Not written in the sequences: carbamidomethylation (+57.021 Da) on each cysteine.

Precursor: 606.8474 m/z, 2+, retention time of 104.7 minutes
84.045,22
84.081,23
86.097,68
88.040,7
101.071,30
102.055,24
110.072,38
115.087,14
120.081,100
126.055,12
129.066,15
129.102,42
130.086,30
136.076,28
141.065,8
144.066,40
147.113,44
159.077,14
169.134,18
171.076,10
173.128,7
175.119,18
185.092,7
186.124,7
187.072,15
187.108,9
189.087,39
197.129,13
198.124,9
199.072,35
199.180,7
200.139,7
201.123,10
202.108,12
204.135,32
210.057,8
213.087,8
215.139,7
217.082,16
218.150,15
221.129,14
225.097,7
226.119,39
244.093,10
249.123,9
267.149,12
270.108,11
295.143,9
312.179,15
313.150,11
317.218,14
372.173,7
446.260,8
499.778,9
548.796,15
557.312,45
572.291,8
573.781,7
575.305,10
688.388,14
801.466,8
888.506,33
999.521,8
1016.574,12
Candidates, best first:
  VPQSIIEEIGK	99%
PTMs: none
Monoisotopic mass: 1211.6762 Da
Error: +3.4 ppm
Explained intensity: 45%
Bonds covered: 10 of 10
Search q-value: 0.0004
Protein match: MItoGuArdin homolog (miga-1, Q21096)
Taxon: Caenorhabditis elegans
Precursor neutral mass: 1211.680 Da
Order taken from the database: none
Peaks accounted for:
84.045: immonium E-H2O
84.081: immonium K-NH3
86.097: immonium L/I
101.071: immonium Q
102.055: immonium E
129.102: y1-H2O
130.086: y1-NH3
147.113: y1
169.134: a2
186.124: y2-H2O
187.108: y2-NH3
197.129: b2
204.135: y2
295.143: int PQS-H2O
313.150: int PQS
317.218: y3
446.260: y4
499.778: y9-H2O++
548.796: y10-NH3++
557.312: y10++
575.305: y5
688.388: y6
801.466: y7
888.506: y8

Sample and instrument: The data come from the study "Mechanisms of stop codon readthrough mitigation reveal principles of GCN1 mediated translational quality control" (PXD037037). Organisms in this study: Caenorhabditis elegans and Homo sapiens. Digestion enzyme: trypsin. MS/MS on Q Exactive HF, fragmentation by HCD.